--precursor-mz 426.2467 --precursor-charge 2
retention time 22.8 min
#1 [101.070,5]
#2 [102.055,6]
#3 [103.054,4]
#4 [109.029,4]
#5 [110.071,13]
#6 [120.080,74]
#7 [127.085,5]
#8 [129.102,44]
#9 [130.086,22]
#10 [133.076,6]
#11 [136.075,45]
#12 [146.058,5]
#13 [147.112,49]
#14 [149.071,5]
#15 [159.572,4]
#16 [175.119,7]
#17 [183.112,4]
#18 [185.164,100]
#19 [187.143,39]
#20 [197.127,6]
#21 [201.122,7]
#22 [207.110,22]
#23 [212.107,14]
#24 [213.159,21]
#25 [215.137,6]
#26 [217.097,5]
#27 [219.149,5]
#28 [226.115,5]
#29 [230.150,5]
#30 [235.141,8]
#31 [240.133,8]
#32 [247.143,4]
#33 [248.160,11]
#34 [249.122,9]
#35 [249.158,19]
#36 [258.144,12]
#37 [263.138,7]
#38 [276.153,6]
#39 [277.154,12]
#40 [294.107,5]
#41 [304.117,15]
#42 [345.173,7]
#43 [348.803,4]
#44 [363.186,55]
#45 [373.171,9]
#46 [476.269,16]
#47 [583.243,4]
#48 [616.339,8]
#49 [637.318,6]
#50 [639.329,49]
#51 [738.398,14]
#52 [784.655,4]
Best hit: IVYLSEK, 99%
Modifications: none | Elemental formula: C40H66N8O12 | Monoisotopic mass: 850.4800 Da | Intensity explained: 61% | Backbone bonds with an ion: 6 of 6 | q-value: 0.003 | Source protein: Protein ARG5,6, mitochondrial (DASC09_046410, A0AAV5QRF4) | Residues whose order the peaks leave open: none
Ions assigned: 147.112 [y1], 276.153 [y2], 363.186 [y3], 476.269 [y4], 639.329 [y5], 738.398 [y6], 213.159 [b2], 129.102 [y1-H2O], 130.086 [y1-NH3], 258.144 [y2-H2O], 345.173 [y3-H2O], 185.164 [a2], 183.112 [int. LS-H2O], 201.122 [int. LS], 235.141 [int. VY-CO], 249.158 [int. YL-CO], 263.138 [int. VY], 277.154 [int. YL], 102.055 [imm(E)], 136.075 [imm(Y)]

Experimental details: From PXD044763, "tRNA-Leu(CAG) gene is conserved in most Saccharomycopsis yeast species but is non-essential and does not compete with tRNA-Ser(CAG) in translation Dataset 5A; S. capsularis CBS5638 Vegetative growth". Organism(s): Saccharomycopsis capsularis. Experimental condition: strain: CBS5638; material: cells; time: 3 days (vegetative growth); medium: YPD agar. Enzyme: trypsin. The spectra come from Q Exactive, and fragmentation was by HCD.